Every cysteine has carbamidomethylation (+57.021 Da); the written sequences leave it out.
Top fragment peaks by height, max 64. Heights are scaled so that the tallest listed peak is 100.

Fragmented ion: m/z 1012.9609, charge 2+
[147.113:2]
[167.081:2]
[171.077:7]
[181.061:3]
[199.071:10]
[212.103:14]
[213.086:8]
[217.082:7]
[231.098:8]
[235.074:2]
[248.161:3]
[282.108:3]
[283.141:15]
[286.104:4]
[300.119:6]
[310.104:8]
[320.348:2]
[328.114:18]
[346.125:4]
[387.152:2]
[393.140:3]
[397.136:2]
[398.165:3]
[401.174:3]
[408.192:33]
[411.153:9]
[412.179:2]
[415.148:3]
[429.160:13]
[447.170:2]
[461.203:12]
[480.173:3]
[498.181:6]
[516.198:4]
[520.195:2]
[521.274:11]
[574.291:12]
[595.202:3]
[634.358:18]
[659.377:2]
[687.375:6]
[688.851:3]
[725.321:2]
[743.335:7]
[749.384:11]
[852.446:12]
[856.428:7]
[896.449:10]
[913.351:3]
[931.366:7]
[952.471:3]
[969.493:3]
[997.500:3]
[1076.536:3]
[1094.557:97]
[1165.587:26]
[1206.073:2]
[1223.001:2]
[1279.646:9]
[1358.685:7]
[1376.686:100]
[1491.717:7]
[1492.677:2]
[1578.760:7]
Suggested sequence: ESETSDPNAPTFDLICTK [0.99]
Modified residues: only the fixed ones; Theoretical neutral mass: 2023.9045 Da; From protein: Probable cytosolic iron-sulfur protein assembly protein Ciao1 (LOC113504425, A0A7E5WPA0)
Fragment ions:
y1 +K: 147.113
y2 +T: 248.161
y3 +C: 408.192
y4 +I: 521.274
y5 +L: 634.358
y6 +D: 749.384
y7 +F: 896.449
y8 +T: 997.500
y9 +P: 1094.557
y10 +A: 1165.587
y11 +N: 1279.646
y12 +P: 1376.686
y12^2: 688.851
y13 +D: 1491.717
y14 +S: 1578.760
b2 +ES: 217.082
b3 +E: 346.125
b4 +T: 447.170
b9: 931.366
y9-H2O: 1076.536
y10-H2O^2: 574.291
y12-H2O: 1358.685
b2-H2O: 199.071
b3-H2O: 328.114
b4-H2O: 429.160
b5-H2O: 516.198
b9-H2O: 913.351
PN internal: 212.103
DP internal: 213.086
ET internal: 231.098
SDP-H2O internal: 282.108
PNA internal: 283.141
SDP internal: 300.119
DPNA internal: 398.165
PTFD internal: 461.203
PTFDLI internal: 687.375

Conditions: Organisms in this study: Spodoptera frugiperda and Trichoplusia ni. The sample: strain: High Five; material: cells; extract: tryptic peptides, high pH reversed-phase prefractionated; method: MaxQuant Andromeda peak list, HCD FTMS. Protease for the digest: trypsin. Peaks come from MaxQuant's processed lists, in which most multiply charged fragments are given as 1+.